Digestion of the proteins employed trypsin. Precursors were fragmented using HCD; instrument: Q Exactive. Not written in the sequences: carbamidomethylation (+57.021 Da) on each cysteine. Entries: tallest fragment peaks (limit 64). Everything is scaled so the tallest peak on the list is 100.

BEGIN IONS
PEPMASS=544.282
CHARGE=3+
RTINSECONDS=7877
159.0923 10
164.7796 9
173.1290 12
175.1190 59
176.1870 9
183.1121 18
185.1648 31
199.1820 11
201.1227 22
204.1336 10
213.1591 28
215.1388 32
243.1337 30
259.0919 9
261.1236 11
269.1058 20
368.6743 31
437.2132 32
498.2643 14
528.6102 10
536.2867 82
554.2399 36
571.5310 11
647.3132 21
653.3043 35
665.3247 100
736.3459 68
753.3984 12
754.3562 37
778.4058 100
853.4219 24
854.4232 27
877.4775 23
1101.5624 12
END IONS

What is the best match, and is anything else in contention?
HMGIDVTVIEVFDR
Match confidence: 99%
Could also be: none

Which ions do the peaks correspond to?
[(175.1190, "y1 +R"), (437.2132, "y3 +FD"), (536.2867, "y4 +V"), (665.3247, "y5 +E"), (778.4058, "y6 +I"), (877.4775, "y7 +V"), (269.1058, "b2 +HM"), (554.2399, "b5 +GID"), (653.3043, "b6 +V"), (754.3562, "b7 +T"), (853.4219, "b8 +V"), (647.3132, "y5-H2O"), (736.3459, "b7-H2O"), (368.6743, "b7-H2O^2"), (173.1290, "internal-VT-CO"), (183.1121, "internal-VT-H2O"), (185.1648, "internal-VI-CO"), (201.1227, "internal-VT"), (213.1591, "internal-VI"), (215.1388, "internal-IE-CO"), (243.1337, "internal-IE")]